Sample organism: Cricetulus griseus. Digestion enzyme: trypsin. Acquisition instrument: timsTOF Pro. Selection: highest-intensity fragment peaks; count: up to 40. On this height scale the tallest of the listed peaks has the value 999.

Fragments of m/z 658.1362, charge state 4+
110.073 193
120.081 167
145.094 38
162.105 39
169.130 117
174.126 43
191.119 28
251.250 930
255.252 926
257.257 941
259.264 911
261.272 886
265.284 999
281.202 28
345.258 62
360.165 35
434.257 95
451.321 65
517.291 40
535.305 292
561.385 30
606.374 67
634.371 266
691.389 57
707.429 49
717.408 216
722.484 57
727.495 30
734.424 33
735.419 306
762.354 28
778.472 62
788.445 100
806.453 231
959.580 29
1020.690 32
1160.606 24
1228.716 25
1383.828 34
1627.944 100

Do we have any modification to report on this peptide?
Yes, it carries a TMTpro tag on the N-terminus, a TMTpro tag on K14 and a TMTpro tag on K15.

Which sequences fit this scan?
1. (tmtpro)-ETVTAPVPFDFTHK(tmtpro)K(tmtpro) (near certain)

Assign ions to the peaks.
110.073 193 imm(H)
120.081 167 imm(F)
145.094 38 ?
162.105 39 ?
169.130 117 ?
174.126 43 ?
191.119 28 ?
251.250 930 ?
255.252 926 ?
257.257 941 ?
259.264 911 ?
261.272 886 ?
265.284 999 ?
281.202 28 ?
345.258 62 ?
360.165 35 ?
434.257 95 b1
451.321 65 y1
517.291 40 b2-H2O
535.305 292 b2
561.385 30 ?
606.374 67 a3
634.371 266 b3
691.389 57 ?
707.429 49 a4
717.408 216 b4-H2O
722.484 57 ?
727.495 30 ?
734.424 33 ?
735.419 306 b4
762.354 28 ?
778.472 62 ?
788.445 100 b5-H2O
806.453 231 b5
959.580 29 ?
1020.690 32 y3
1160.606 24 ?
1228.716 25 ?
1383.828 34 y6
1627.944 100 y8

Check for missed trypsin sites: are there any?
n = 1; after K14.